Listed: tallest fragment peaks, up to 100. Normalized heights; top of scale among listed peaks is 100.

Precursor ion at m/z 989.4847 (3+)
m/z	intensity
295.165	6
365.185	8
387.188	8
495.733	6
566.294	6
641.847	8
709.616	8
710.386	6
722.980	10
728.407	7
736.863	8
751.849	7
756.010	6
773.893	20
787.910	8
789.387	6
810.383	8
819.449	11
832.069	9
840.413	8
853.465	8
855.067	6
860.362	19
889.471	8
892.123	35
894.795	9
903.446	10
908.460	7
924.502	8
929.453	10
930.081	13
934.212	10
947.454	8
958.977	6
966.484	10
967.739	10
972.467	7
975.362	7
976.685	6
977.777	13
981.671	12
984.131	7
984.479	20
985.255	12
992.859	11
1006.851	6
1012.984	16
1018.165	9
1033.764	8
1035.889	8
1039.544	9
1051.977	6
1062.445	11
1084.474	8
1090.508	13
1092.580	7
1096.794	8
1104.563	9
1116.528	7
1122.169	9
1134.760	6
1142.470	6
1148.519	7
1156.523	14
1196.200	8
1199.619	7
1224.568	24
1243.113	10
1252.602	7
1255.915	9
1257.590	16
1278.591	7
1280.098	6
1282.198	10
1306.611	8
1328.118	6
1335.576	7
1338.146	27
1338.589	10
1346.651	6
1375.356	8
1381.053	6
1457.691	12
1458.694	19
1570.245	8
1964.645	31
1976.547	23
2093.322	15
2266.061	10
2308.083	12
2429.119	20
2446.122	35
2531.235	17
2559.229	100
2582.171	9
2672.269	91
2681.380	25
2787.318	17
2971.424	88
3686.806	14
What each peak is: 2559.229 (b_24); 2672.269 (b_25); 2446.122 (b_23); 2429.119 (b_23-NH3); 2266.061 (b_22-NH3); 1039.544 (b_10); 924.502 (b_9); 387.188 (b_4); 728.407 (b_7); 295.165 (y_2); 1280.098 (b_24 2+); 710.386 (b_7-H2O); 1328.118 (b_25-NH3 2+)
Candidate: IEGSNKVPVDPATYGQFYGGDSYIILY
ID confidence: 0.80
Observed mass: 2965.432 Da

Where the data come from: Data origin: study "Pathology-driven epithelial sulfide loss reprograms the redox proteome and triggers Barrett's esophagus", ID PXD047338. This one is from Homo sapiens. Protein cleavage by trypsin. What were the spectra measured on? timsTOF Pro 2.